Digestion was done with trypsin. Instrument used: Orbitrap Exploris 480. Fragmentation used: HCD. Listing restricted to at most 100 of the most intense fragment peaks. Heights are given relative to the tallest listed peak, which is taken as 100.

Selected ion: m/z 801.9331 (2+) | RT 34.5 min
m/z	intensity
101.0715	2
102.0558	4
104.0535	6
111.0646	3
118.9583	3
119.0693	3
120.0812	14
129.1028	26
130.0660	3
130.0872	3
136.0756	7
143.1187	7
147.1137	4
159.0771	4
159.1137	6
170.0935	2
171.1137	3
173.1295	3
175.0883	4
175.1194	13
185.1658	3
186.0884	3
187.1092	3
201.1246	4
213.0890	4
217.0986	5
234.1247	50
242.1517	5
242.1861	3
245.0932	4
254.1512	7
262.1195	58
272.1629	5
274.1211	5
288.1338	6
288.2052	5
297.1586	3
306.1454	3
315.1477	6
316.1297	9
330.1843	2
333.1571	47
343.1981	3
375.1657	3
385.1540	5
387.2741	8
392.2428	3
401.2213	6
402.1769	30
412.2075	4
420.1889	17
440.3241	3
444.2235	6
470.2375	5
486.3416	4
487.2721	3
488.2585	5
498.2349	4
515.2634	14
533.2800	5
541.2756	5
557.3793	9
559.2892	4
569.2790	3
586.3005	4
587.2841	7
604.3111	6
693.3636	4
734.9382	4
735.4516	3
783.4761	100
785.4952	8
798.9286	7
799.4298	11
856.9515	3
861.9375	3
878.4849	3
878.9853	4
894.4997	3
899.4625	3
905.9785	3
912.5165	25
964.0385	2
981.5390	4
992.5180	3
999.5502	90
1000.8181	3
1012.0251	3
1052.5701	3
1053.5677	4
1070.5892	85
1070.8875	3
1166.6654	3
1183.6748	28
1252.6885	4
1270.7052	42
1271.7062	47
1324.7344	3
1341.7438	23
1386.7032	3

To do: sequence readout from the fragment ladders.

The precursor appears at m/z 801.9331 with charge 2+; its neutral mass is 1601.852 Da.

y ladder, starting at 19.018 for water plus a proton, read from the C-terminus:
y1 175.1194: +156.1016 = R
y2 288.2052: +113.0858 = L/I
y3 387.2741: +99.0689 = V
y4 486.3416: +99.0675 = V
y5 557.3793: +71.0377 = A
y7 783.4761: +226.0968 = a mass that would fit E + P
y8 912.5165: +129.0404 = E
y9 999.5502: +87.0337 = S
y10 1070.5892: +71.0390 = A
y11 1183.6748: +113.0856 = L/I
y12 1270.7052: +87.0304 = S
y13 1341.7438: +71.0386 = A
Final y -> MH+: 261.12 = a mass that would fit F + N

Starting from a proton (1.007), the b series reads from the N-terminus:
b2 262.1195: +261.1122 = a mass that would fit F + N
b3 333.1571: +71.0376 = A
b4 420.1889: +87.0318 = S
b6 604.3111: +184.1222 = a mass that would fit A + L/I

From these steps alone: <261.1122>ASLASE<226.0968>AVVLR. L stands for leucine or isoleucine, which have the same mass.

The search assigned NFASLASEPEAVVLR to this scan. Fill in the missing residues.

NF weighs 261.111, for the gap of 261.1122.
PE weighs 226.095, for the gap of 226.0968.
Peptide mass: 1601.841 Da (calculated).

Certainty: high
Assignments:
- immonium E, 102.0558
- immonium F, 120.0812
- AV-CO internal, 143.1187
- AS internal, 159.0771
- AV internal, 171.1137
- SL-CO internal, 173.1295
- y(1), 175.1194
- SL internal, 201.1246
- a(2), 234.1247
- b(2)-NH3, 245.0932
- ASL-H2O internal, 254.1512
- b(2), 262.1195
- ASL internal, 272.1629
- FAS-H2O internal, 288.1338
- y(2), 288.2052
- FAS internal, 306.1454
- b(3)-H2O, 315.1477
- b(3)-NH3, 316.1297
- b(3), 333.1571
- ASLA internal, 343.1981
- y(3), 387.2741
- y(7)++, 392.2428
- b(4)-H2O, 402.1769
- b(4), 420.1889
- y(4), 486.3416
- b(5)-H2O, 515.2634
- y(5), 557.3793
- b(6)-H2O, 586.3005
- b(6)-NH3, 587.2841
- b(6), 604.3111
- y(7), 783.4761
- y(8)-H2O, 894.4997
- y(8), 912.5165
- y(9)-H2O, 981.5390
- y(9), 999.5502
- y(10)-H2O, 1052.5701
- y(10)-NH3, 1053.5677
- y(10), 1070.5892
- y(11), 1183.6748
- y(12)-H2O, 1252.6885
- y(12), 1270.7052
- y(12) isotope, 1271.7062
- y(13), 1341.7438